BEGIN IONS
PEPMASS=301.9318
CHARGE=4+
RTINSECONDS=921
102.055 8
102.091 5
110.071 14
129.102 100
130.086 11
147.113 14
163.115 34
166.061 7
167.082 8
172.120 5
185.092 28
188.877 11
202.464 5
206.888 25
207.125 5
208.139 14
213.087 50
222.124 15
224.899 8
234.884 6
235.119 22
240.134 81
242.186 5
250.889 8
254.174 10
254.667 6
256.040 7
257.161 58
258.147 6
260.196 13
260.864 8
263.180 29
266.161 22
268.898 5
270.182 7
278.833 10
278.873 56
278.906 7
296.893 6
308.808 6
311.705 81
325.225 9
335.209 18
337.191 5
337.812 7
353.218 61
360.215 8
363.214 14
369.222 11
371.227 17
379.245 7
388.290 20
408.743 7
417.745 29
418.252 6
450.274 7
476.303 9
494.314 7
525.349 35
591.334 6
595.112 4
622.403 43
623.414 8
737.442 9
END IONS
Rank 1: EKIPDPHKLK
ID confidence: very high, 99%
Formula: C55H93N15O15
Precursor mass error: +0.4 ppm
Share of listed intensity explained: 67%
Backbone bonds with an ion: 8 of 9
Source protein: Oxaloacetate tautomerase FAHD1, mitochondrial (FAHD1, Q6P587)
Position in protein: 135-144
Taxon: Homo sapiens
Annotated peaks: 147.11 -> y1 | 260.20 -> y2 | 388.29 -> y3 | 525.35 -> y4 | 263.18 -> y4 2+ | 622.40 -> y5 | 311.71 -> y5 2+ | 208.14 -> y5 3+ | 737.44 -> y6 | 369.22 -> y6 2+ | 417.75 -> y7 2+ | 278.83 -> y7 3+ | 258.15 -> b2 | 371.23 -> b3 | 129.10 -> y1-H2O | 130.09 -> y1-NH3 | 242.19 -> y2-H2O | 254.67 -> y4-NH3 2+ | 360.22 -> y6-H2O 2+ | 408.74 -> y7-H2O 2+ | 240.13 -> b2-H2O | 353.22 -> b3-H2O | 450.27 -> b4-H2O | 102.06 -> a1 | 185.09 -> internal PD-CO | 207.13 -> internal PH-CO | 213.09 -> internal PD | 235.12 -> internal PH | 266.16 -> internal HK | 363.21 -> internal PHK | 379.25 -> internal HKL | 110.07 -> imm H

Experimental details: Sampled organism(s): Homo sapiens. Protease used: trypsin. Fragmentation technique: HCD.